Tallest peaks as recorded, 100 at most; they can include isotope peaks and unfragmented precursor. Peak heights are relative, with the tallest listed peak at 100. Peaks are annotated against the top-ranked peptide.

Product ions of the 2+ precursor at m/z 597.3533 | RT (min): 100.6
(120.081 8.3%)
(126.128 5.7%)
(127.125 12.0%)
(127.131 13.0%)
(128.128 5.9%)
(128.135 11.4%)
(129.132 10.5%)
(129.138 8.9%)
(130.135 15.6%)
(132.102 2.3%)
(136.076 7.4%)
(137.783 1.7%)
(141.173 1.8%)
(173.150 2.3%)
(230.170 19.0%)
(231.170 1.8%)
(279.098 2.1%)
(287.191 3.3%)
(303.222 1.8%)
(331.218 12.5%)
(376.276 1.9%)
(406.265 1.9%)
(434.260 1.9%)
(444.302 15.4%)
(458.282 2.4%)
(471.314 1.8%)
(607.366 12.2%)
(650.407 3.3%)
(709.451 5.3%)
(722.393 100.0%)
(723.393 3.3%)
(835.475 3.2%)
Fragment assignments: 126.128 [reporter ion], 127.125 [reporter ion], 127.131 [reporter ion], 128.128 [reporter ion], 128.135 [reporter ion], 129.132 [reporter ion], 129.138 [reporter ion], 130.135 [reporter ion], 132.102 [y1], 136.076 [imm Y], 230.170 [tag ion], 231.170 [y2], 279.098 [int(YD)], 303.222 [a1], 331.218 [b1], 444.302 [b2], 607.366 [b3], 722.393 [b4], 723.393 [b4 M+1], 835.475 [b5]
Best match: [+229.1629]-TLYDIQVL, 99%
PTMs: a TMT 6/10/11-plex tag on the N-terminus; Monoisotopic mass: 1192.6906 Da; Error: +1.2 ppm; Intensity explained: 88%; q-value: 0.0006; Precursor neutral mass: 1192.692 Da

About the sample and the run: Sample source (organism): Mus musculus. Recorded for this sample: material: liver. Peptides were generated by digestion with trypsin. Instrument = Q Exactive HF.